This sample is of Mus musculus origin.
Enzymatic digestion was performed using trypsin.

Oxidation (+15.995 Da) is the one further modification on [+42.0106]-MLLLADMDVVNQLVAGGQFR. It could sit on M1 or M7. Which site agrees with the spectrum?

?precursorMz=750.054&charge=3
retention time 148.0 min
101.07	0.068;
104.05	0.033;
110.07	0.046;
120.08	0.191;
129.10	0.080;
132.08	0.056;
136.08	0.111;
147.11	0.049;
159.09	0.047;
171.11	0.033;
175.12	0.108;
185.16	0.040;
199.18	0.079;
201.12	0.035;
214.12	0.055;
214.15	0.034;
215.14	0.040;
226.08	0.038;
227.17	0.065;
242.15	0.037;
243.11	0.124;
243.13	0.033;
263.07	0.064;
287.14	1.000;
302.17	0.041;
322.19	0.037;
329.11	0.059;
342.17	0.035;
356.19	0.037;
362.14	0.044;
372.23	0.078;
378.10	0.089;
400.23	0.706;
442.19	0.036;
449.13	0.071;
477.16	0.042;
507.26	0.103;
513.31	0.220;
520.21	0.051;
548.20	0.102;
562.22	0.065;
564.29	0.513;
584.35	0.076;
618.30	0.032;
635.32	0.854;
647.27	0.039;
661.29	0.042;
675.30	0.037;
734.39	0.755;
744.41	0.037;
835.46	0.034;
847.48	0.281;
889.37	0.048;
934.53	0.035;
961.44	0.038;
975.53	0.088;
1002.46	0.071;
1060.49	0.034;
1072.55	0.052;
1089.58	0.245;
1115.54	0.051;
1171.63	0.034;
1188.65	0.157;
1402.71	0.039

[+42.0106]-MLLLADM[+15.9949]DVVNQLVAGGQFR, modified at M7. Ion(s) b2 at 287.14, b3 at 400.23 and b4 at 513.31: match for M7, no match for M1.

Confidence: 99%
Annotation:
| m/z | ion |
|---|---|
| 287.14 | b2 |
| 635.32 | y6 |
| 734.39 | y7 |
| 400.23 | b3 |
| 564.29 | y5 |
| 847.48 | y8 |
| 1089.58 | y10 |
| 513.31 | b4 |
| 120.08 | Imm-F |
| 1188.65 | y11 |
| 243.11 | int(NQ) |
| 175.12 | y1 |
| 507.26 | y4 |
| 378.10 | int(DM[+15.9949]D) |
| 975.53 | y9 |
| 199.18 | int(LL-CO) |
| 372.23 | a3 |
| 584.35 | b5 |
| 449.13 | int(ADM[+15.9949]D) |
| 101.07 | Imm-Q |
| 227.17 | int(LL) |
| 263.07 | int(DM[+15.9949]) |
| 214.12 | int(VN) |
| 1072.55 | y10-NH3 |
| 362.14 | int(M[+15.9949]DV) |
| 477.16 | int(DM[+15.9949]DV) |
| 961.44 | b8 |
| 356.19 | int(NQL) |
| 322.19 | y2 |
| 242.15 | int(QL) |
| 342.17 | int(VNQ) |
| 1060.49 | b9 |
| 214.15 | int(QL-CO) |
| 1171.63 | y11-NH3 |
| 171.11 | int(VA) |
| 104.05 | Imm-M |
| 618.30 | y6-NH3 |